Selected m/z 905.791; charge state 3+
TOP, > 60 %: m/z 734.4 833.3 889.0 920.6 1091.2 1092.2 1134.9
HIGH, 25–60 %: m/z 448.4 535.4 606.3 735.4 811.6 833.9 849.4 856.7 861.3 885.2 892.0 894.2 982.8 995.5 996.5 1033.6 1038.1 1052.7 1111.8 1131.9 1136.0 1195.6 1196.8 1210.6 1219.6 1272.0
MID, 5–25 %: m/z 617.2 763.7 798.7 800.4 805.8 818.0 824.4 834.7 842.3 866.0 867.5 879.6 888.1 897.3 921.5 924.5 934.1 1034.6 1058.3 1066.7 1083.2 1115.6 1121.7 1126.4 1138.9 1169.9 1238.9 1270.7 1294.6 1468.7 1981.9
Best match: IYYAQNEISASNLGSALSVQASSVSR
Match confidence: fairly high, 90%
Molecular formula: C116H187N33O42; Theoretical neutral mass: 2714.3511 Da; Share of listed intensity explained: 38%; Cleavages seen: 8 of 25; Neutral mass: 2714.351 Da; Residues the ladder does not order: I1-Y3, A4-I8, S9-A16, S18-V19, S23-R26
Annotated peaks: 833.3 (y8 or b16-H2O^2+), 1091.2 (b21^2+), 920.6 (y9), 1134.9 (b22^2+), 734.4 (y7), 995.5 (b8), 735.4 (y7 iso1), 996.5 (b8 iso1), 535.4 (y5), 861.3 (y18^2+), 606.3 (y6), 1033.6 (y10), 448.4 (y4), 1138.9 (y23^2+), 842.3 (b16^2+), 921.5 (y9 iso1), 1034.6 (y10 iso1), 1981.9 (b19)

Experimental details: Species in the dataset: Bathymodiolus thermophilus and Bathymodiolus azoricus. The protease used was trypsin. MS2 resolution: low (0.5 m/z tolerance).